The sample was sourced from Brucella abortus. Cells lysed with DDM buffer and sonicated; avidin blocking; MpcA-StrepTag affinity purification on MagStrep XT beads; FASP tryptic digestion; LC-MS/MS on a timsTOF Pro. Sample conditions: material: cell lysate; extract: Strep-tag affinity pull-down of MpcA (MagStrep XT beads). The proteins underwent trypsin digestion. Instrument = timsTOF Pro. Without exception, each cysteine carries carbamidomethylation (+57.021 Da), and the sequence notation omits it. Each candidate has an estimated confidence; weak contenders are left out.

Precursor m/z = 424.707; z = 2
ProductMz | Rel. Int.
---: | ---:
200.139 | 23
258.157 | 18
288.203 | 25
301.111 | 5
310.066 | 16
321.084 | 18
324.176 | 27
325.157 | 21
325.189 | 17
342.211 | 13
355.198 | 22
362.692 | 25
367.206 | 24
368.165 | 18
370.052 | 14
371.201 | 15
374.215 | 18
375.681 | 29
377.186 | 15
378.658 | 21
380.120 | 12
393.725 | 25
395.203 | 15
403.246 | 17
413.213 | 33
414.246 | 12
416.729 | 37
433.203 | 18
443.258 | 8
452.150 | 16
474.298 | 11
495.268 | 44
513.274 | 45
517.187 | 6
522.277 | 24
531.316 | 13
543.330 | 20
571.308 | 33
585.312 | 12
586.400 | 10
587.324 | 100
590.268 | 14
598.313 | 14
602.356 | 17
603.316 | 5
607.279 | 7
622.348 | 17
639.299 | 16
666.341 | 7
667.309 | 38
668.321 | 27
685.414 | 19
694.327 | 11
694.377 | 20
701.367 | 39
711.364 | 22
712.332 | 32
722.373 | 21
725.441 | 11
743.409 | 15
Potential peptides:
#1 M(+15.99)NGQNIR - high
Modified residues: oxidation on M1 | Chemical formula: C32H57N13O12S | Monoisotopic mass: 847.3970 Da | Share of listed intensity explained: 17% | Protein match: Small ribosomal subunit protein uS10 (rpsJ, Q57CQ7) | Protein positions: 1-7 | Measured neutral mass: 847.399 Da
Peaks accounted for:
y2: 288.203
y4-NH3: 513.274
y5: 587.324
y6: 701.367